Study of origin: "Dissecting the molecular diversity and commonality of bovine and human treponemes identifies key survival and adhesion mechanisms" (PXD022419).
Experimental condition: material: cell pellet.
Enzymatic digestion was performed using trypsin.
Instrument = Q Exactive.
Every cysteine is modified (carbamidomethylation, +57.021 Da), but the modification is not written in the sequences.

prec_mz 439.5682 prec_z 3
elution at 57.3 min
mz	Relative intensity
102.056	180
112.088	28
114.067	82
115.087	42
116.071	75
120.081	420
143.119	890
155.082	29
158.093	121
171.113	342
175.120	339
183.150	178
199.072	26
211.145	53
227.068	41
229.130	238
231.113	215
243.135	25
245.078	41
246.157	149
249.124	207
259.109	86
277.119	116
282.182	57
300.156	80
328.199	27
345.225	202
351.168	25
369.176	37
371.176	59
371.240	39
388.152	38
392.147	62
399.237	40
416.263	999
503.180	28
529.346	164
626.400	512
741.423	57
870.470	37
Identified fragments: y1 = 175.120, y2 = 246.157, y3 = 345.225, y4 = 416.263, y5 = 529.346, y6 = 626.400, y7 = 741.423, y8 = 870.470, b2 = 171.113, b3 = 300.156, y1-NH3 = 158.093, y2-NH3 = 229.130, y3-NH3 = 328.199, y4-NH3 = 399.237, a2 = 143.119, int. PI-CO = 183.150, int. PI = 211.145, int. ED-H2O = 227.068, int. LE = 243.135, int. ED = 245.078, int. EF-CO = 249.124, int. EF-H2O = 259.109, int. EF = 277.119, int. PIA = 282.182, int. FED = 392.147, immonium E = 102.056, immonium R-NH3 = 112.088, immonium F = 120.081
ID: GLEFEDPIAVAR
Estimated probability: 0.99
Other candidates: none in contention
Modifications: none
Monoisotopic mass: 1315.6772 Da
Mass error: +4.2 ppm
Explained intensity: 89%
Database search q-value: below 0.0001
Source protein: 2',3'-cyclic-nucleotide 2'-phosphodiesterase/3'-nucleotidase (HMPREF9195_00555, A0AA87TFS9)
Position in protein: 227-238
Observed mass: 1315.683 Da